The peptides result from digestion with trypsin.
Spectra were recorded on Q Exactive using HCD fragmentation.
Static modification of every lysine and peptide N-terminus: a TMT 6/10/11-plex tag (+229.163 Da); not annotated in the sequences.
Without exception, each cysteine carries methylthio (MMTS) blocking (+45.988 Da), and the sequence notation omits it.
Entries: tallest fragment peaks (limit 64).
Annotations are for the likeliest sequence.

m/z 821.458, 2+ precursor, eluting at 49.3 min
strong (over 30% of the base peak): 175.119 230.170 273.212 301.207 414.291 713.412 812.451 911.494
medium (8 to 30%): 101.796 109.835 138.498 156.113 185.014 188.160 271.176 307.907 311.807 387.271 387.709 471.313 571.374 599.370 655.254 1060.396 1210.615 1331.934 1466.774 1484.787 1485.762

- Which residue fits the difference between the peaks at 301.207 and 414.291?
  The distance between the peaks is 113.084, which fits the residue mass of leucine or isoleucine (L/I), 113.084.

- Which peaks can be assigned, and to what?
  175.119 y1
387.271 y3
301.207 b1
414.291 b2
471.313 b3
599.370 b4
713.412 b5
271.176 y2-17
911.494 y8-18
1210.615 y11-18
273.212 a1
571.374 a4
812.451 precursor-18(2+)
230.170 tag ion

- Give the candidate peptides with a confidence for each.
  - ALGQNPTNTEVLR (prob. 0.99)